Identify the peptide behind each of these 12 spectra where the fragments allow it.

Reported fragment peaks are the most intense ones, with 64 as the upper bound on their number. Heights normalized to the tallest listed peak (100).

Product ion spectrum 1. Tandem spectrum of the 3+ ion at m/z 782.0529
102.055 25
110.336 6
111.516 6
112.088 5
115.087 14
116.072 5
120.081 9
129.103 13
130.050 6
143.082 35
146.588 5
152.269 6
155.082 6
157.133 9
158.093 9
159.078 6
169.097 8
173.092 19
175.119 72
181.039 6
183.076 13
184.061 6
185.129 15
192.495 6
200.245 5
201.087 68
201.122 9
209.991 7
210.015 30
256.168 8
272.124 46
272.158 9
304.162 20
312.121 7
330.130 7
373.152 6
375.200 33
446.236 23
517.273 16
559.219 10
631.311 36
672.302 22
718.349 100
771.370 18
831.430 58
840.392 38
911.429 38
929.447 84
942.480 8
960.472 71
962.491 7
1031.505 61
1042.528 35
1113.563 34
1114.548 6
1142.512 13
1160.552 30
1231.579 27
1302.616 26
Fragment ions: 102.055: Imm-E; 112.088: Imm-R-NH3; 115.087: int. AA-CO; 143.082: int. AA; 157.133: int. AI-CO; 158.093: y1-NH3; 159.078: int. SA; 173.092: int. AE-CO; 175.119: y1; 183.076: int. AE-H2O; 185.129: int. AI; 201.087: int. AE; 201.122: int. LS; 256.168: int. AIA; 272.124: int. AAE; 304.162: y2; 312.121: int. EAE-H2O; 330.130: int. EAE; 373.152: b3; 375.200: y3; 446.236: y4; 517.273: y5; 559.219: b5; 631.311: y6; 672.302: b6; 718.349: y7; 771.370: b7; 831.430: y8; 840.392: b8-H2O; 911.429: b9-H2O; 929.447: b9; 960.472: y9; 1031.505: y10; 1042.528: b10; 1113.563: b11; 1160.552: y11; 1231.579: y12; 1302.616: y13
Leading candidate: M[+15.9949]N[-17.0265]KGELVSAIAAEAELSNAAAER
Estimated confidence: 70%
Other candidates: none

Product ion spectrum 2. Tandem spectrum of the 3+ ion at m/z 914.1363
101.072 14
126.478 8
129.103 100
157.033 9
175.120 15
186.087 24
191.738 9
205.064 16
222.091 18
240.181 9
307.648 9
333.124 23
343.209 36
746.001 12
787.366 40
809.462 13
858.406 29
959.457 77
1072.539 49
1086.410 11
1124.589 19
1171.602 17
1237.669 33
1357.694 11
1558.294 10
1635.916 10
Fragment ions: 101.072: a2; 175.120: y1; 186.087: int. GQ; 205.064: int. M[+15.9949]G; 333.124: int. M[+15.9949]GQ; 343.209: y3; 787.366: y8; 809.462: b8; 858.406: y9; 959.457: y10; 1072.539: y11; 1124.589: b11; 1171.602: y12; 1237.669: b12
Leading candidate: AGVKPEQVSEVIM[+15.9949]GQVLTAGSGQN[+0.9840]PAR
Estimated confidence: 70%
Other candidates: AGVKPEQVSEVIM[+15.9949]GQVLTAGSGQ[+0.9840]NPAR (prob. 15%)
Source protein: Acetyl-CoA acetyltransferase (phaA, P14611)
Position in protein: 41-67

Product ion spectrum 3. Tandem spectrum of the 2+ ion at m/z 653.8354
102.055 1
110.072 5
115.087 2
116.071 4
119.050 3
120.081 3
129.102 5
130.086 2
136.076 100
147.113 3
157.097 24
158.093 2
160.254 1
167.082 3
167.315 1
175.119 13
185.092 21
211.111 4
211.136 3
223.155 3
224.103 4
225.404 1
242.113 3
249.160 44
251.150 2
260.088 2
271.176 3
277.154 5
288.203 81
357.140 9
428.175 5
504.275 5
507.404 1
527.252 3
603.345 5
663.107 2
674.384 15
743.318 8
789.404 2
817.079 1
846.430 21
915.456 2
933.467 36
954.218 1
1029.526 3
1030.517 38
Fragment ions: 136.076: Imm-Y; 157.097: int. PS-CO; 158.093: y1-NH3; 167.082: int. PS-H2O; 175.119: y1; 185.092: int. PS; 224.103: int. PSG-H2O; 242.113: int. PSG; 249.160: a2; 260.088: int. SGD; 271.176: y2-NH3; 277.154: b2; 288.203: y2; 357.140: int. PSGD; 428.175: int. PSGDA; 504.275: y4; 603.345: y5; 674.384: y6; 789.404: y7; 846.430: y8; 915.456: y9-H2O; 933.467: y9; 1030.517: y10
Leading candidate: YLPSGDAVTN[+0.9840]IR
Estimated confidence: 99%
Other candidates: none

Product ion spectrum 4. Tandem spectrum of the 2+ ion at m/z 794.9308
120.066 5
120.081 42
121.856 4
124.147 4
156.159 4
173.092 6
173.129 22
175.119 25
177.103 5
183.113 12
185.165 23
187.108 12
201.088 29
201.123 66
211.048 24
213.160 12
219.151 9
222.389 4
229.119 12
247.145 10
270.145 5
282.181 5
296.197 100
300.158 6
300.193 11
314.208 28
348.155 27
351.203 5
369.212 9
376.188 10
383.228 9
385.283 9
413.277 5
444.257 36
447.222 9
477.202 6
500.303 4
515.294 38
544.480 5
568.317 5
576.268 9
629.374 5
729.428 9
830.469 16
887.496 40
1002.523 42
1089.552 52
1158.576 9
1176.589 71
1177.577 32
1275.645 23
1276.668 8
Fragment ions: 173.092: int. TA; 173.129: a2; 175.119: y1; 183.113: b2-H2O; 185.165: int. IV-CO; 187.108: int. VS; 201.123: b2; 213.160: int. IV; 270.145: int. APT; 282.181: int. IAP; 296.197: b3-H2O; 300.193: int. SIV; 314.208: b3; 383.228: int. TIAP; 385.283: a4; 413.277: b4; 444.257: y4; 500.303: b5; 515.294: y5; 729.428: y7; 830.469: y8; 887.496: y9; 1002.523: y10; 1089.552: y11; 1158.576: y12-H2O; 1176.589: y12; 1275.645: y13
Leading candidate: LSIVSSN[+0.9840]GTTIAPTAR
Estimated confidence: 99%
Other candidates: none
Source protein: Phosphoenolpyruvate carboxylase (ppc, Q0K7M4)
Position in protein: 56-71

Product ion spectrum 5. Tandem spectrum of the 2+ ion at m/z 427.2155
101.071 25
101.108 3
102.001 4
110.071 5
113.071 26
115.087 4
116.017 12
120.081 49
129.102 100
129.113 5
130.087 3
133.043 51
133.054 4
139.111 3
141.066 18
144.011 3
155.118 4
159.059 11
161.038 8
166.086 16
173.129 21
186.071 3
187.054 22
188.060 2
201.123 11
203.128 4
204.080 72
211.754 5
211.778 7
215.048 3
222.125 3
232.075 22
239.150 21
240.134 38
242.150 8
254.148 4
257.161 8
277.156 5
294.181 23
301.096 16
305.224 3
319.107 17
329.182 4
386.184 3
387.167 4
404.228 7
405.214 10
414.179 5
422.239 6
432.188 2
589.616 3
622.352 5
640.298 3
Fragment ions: 101.071: Imm-Q; 101.108: Imm-K; 120.081: Imm-F; 133.043: a1; 166.086: y1; 173.129: int. SI-CO; 201.123: int. SI; 204.080: a2; 232.075: b2; 242.150: int. IQ; 257.161: int. QK; 277.156: y2-NH3; 294.181: y2; 301.096: b3-H2O; 319.107: b3; 329.182: int. SIQ; 404.228: y3-H2O; 405.214: y3-NH3; 414.179: b4-H2O; 422.239: y3; 432.188: b4; 622.352: y5
Leading candidate: C[+57.0215]ASIQKF
Estimated confidence: 50%
Other candidates: C[+57.0215]ASLQKF (prob. 50%)

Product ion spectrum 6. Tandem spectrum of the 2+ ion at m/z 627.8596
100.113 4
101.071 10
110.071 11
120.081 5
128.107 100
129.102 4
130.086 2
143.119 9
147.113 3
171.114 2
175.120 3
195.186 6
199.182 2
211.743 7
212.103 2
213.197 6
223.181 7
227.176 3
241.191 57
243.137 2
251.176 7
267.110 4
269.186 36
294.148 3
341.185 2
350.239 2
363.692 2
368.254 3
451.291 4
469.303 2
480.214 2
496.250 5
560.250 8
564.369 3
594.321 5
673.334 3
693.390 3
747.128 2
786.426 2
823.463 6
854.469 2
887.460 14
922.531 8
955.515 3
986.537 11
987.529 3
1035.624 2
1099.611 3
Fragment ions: 110.071: Imm-H; 128.107: a1; 129.102: y1-H2O; 130.086: y1-NH3; 147.113: y1; 199.182: int. LL-CO; 227.176: int. LL; 241.191: a2; 251.176: b2-H2O; 267.110: int. HE; 269.186: b2; 294.148: y2; 350.239: b3-H2O; 368.254: b3; 451.291: b4-H2O; 469.303: b4; 496.250: y4-CH4SO; 560.250: y4; 564.369: b5-H2O; 673.334: y5; 786.426: y6; 823.463: y7-CH4SO; 887.460: y7; 922.531: y8-CH4SO; 986.537: y8; 1035.624: y9-CH4SO; 1099.611: y9
Leading candidate: [+42.0106]-ILVTLLHEM[+15.9949]K
Estimated confidence: 85%
Other candidates: none
Source protein: Acetyl-CoA acetyltransferase (phaA, P14611)
Position in protein: 358-367

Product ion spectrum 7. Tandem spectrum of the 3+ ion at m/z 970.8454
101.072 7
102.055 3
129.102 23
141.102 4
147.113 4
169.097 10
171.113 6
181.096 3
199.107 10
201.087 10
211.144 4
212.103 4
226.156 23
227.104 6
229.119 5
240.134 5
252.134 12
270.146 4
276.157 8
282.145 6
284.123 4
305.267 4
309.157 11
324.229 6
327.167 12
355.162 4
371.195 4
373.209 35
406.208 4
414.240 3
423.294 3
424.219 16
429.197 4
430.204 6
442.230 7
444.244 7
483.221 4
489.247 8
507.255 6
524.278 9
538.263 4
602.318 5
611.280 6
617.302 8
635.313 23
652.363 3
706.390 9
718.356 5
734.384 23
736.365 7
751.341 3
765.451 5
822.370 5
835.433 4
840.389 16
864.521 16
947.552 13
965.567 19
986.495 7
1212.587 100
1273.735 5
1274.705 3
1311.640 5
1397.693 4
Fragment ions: 101.072: Imm-Q; 102.055: Imm-E; 141.102: a2; 169.097: b2; 171.113: int. TP-CO; 181.096: int. TP-H2O; 199.107: int. TP; 211.144: int. PL; 212.103: int. PGG; 226.156: int. PK; 227.104: int. PE; 240.134: b3; 252.134: int. PPG; 270.146: int. PAT; 276.157: y2; 284.123: int. PEG; 309.157: int. PPGG; 324.229: int. PLL; 327.167: int. PTQ; 355.162: int. PEGA; 371.195: int. PATT; 373.209: y3; 406.208: int. PPGGP; 423.294: int. PLLV; 424.219: b5-H2O; 442.230: b5; 444.244: y4; 483.221: int. PEGAQ; 507.255: int. PPGGPT; 538.263: int. PGGPTQ; 602.318: y6; 611.280: int. PEGAQQ; 652.363: b7; 765.451: b8; 864.521: b9; 947.552: b10-H2O; 965.567: b10; 986.495: y10; 1212.587: y12; 1311.640: y13
Leading candidate: APATTPLLVTPPGGPTQVPEGAQQSAAPKQ[+0.9840]
Estimated confidence: 95%
Other candidates: none
Source protein: Hypothetical membrane associated protein (H16_A2637, Q0K8F2)
Position in protein: 156-185

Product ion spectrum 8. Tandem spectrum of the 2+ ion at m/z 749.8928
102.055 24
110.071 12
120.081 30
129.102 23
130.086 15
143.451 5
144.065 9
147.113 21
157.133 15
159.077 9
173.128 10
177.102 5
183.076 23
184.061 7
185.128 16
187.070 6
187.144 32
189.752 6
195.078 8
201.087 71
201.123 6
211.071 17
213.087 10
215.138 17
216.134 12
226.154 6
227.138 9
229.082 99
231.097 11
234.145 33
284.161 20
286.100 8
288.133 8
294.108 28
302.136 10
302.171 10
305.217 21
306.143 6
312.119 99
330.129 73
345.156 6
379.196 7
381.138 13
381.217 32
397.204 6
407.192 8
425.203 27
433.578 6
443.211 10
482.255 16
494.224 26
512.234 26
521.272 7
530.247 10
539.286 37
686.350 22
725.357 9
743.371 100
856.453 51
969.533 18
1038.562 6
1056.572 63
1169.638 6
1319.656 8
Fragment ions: 102.055: Imm-E; 120.081: Imm-F; 129.102: y1-H2O; 130.086: y1-NH3; 147.113: y1; 159.077: int. GT; 173.128: int. LS-CO; 187.144: int. TL-CO; 201.087: a2; 201.123: int. LS; 211.071: b2-H2O; 213.087: int. ET-H2O; 215.138: int. TL; 216.134: y2-H2O; 229.082: b2; 231.097: int. ET; 234.145: y2; 284.161: int. TLS-H2O; 288.133: int. FGT-H2O; 302.136: a3; 302.171: int. TLS; 306.143: int. FGT; 312.119: b3-H2O; 330.129: b3; 381.217: y3; 425.203: b4-H2O; 443.211: b4; 482.255: y4; 512.234: b5-H2O; 521.272: y5-H2O; 530.247: b5; 539.286: y5; 686.350: y6; 725.357: y7-H2O; 743.371: y7; 856.453: y8; 969.533: y9; 1038.562: y10-H2O; 1056.572: y10
Leading candidate: [+42.0106]-GETLSLIGFGTFSK
Estimated confidence: 85%
Other candidates: none
Source protein: DNA-binding protein HU family (hupB2, Q0K5I0)
Position in protein: 40-53

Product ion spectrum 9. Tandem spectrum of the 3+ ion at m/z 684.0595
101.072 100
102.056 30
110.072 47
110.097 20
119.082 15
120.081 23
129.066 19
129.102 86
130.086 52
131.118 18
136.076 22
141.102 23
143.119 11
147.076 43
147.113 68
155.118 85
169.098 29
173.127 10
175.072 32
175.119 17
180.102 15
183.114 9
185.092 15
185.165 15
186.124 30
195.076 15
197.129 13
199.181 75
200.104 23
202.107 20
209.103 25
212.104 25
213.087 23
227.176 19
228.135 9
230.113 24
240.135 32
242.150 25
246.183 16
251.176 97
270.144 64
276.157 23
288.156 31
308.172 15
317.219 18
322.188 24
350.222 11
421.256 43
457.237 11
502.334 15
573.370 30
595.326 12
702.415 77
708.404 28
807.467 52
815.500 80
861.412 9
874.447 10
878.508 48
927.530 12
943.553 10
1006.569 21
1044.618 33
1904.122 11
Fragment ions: 101.072: Imm-Q; 102.056: Imm-E; 110.072: Imm-H; 129.102: y1-H2O; 130.086: y1-NH3; 147.076: a2; 147.113: y1; 175.072: b2; 246.183: y2; 270.144: b3-H2O; 288.156: b3; 308.172: int. VAH; 317.219: y3; 322.188: int. AHL; 350.222: int. HLV; 421.256: int. LVAH; 457.237: int. EAK[+57.0215]A; 502.334: y4; 573.370: y5; 595.326: b6; 702.415: y6; 708.404: b7; 807.467: b8; 815.500: y7; 878.508: b9; 943.553: y8; 1006.569: b10; 1044.618: y9
Leading candidate: SSLVAHLVAQTQLEAK[+57.0215]AVK
Estimated confidence: 75%
Other candidates: none

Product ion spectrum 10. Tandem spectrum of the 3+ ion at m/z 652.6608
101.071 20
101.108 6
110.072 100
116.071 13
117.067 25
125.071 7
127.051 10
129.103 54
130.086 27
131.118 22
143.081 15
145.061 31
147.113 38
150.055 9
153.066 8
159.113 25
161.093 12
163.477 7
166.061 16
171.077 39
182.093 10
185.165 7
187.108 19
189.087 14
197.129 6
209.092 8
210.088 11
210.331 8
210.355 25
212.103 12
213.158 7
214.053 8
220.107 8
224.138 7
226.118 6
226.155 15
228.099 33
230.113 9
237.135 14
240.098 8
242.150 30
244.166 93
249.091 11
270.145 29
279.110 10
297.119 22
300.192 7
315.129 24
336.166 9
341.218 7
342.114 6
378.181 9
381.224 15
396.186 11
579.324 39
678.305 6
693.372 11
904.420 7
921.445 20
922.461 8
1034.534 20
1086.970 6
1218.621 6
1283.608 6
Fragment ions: 101.071: Imm-Q; 101.108: Imm-K; 110.072: Imm-H; 117.067: a2; 127.051: b2-H2O; 129.103: y1-H2O; 130.086: y1-NH3; 145.061: b2; 147.113: y1; 159.113: int. SV-CO; 161.093: int. ST-CO; 171.077: int. ST-H2O; 185.165: int. VL-CO; 187.108: int. SV; 189.087: int. ST; 212.103: int. NP; 213.158: int. VL; 226.155: y2-H2O; 228.099: b3-H2O; 230.113: int. QT; 242.150: int. LQ; 244.166: y2; 249.091: int. TM[+15.9949]; 300.192: int. SVL; 315.129: b4-H2O; 336.166: int. PTH; 341.218: int. VLQ; 381.224: y3; 579.324: y5; 693.372: y6; 904.420: b9-NH3; 921.445: b9; 1034.534: b10; 1218.621: y11-CH4SO
Leading candidate: GSTSVLQTM[+15.9949]INNNPTHPK selected as M+1
Estimated confidence: 90%
Other candidates: none
Source protein: Cell division coordinator CpoB (cpoB, Q0K7W7)
Position in protein: 186-203

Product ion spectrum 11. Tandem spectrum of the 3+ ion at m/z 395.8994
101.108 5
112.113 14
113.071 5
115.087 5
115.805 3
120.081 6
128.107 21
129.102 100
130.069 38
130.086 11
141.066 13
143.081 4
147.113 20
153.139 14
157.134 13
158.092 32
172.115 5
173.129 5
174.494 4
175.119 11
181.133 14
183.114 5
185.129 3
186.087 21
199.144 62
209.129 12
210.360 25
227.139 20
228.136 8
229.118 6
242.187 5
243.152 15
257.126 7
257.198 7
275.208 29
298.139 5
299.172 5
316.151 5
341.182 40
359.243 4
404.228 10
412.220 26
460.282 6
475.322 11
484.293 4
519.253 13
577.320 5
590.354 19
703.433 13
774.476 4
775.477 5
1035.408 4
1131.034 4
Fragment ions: 101.108: Imm-K; 129.102: y1-H2O; 130.086: y1-NH3; 147.113: y1; 199.144: a2; 209.129: b2-H2O; 227.139: b2; 257.126: int. NAA; 257.198: y2-H2O; 275.208: y2; 298.139: int. LDS-H2O; 299.172: int. LNA; 316.151: int. LDS; 341.182: b3; 412.220: b4; 475.322: y4; 590.354: y5; 703.433: y6; 774.476: y7
Leading candidate: [+42.0106]-ALNAALDSIKK
Estimated confidence: 90%
Other candidates: none
Source protein: DNA-binding protein HU family (hupB3, Q0K1U9)
Position in protein: 24-34

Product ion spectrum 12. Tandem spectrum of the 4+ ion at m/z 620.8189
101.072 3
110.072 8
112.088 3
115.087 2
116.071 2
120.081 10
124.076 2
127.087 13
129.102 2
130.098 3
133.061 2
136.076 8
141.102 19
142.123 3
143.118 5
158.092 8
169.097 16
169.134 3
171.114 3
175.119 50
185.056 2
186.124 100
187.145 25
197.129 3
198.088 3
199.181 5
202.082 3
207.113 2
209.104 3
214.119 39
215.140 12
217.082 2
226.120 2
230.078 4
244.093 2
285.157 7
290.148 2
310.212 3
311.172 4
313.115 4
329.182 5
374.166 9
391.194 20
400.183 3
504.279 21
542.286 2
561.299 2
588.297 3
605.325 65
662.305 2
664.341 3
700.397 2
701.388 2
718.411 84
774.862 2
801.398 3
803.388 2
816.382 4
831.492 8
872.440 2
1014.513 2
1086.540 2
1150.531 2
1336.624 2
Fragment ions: 110.072: Imm-H; 112.088: Imm-R-NH3; 120.081: Imm-F; 143.118: int. VA-CO; 158.092: y1-NH3; 171.114: int. VA; 175.119: y1; 186.124: a2; 187.145: int. TI-CO; 197.129: int. TI-H2O; 202.082: int. N[+0.9840]N-CO; 209.104: int. AH; 214.119: b2; 215.140: int. TI; 217.082: int. TD; 230.078: int. N[+0.9840]N; 244.093: int. ADG; 285.157: b3; 290.148: y2; 311.172: int. NTI-H2O; 329.182: int. NTI; 374.166: y3-NH3; 391.194: y3; 400.183: b4; 504.279: y4; 605.325: y5; 700.397: y6-H2O; 701.388: y6-NH3; 718.411: y6; 774.862: b15++; 816.382: b16-H2O++; 831.492: y7; 1014.513: b10
Leading candidate: NVADGIAHVHASFN[+0.9840]NTIITITDR
Estimated confidence: 45%
Other candidates: NVADGIAHVHASFNN[+0.9840]TIITITDR (prob. 45%)
Source protein: Small ribosomal subunit protein uS11 (rpsK, Q0K643)
Position in protein: 18-40

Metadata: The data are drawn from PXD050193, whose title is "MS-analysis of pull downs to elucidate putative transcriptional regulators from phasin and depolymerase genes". Taxon: Cupriavidus necator H16. Promoter pull-down assays with crude protein extracts of a Ralstonia eutropha (Cupriavidus necator) H16-derived PHA copolymer-producing strain were used to find putative transcriptional regulators of the phasin gene phaP1 and the depolymerase genes phaZ3 and phaZ5. Extracts came from the growth phase (24 h, basal PHA) and the PHA-accumulation phase (72 h) on canola oil. Digestion was done with trypsin. Instrument for these spectra: Q Exactive HF. Where isotope peaks gave a fragment's charge, it was converted to its singly charged m/z.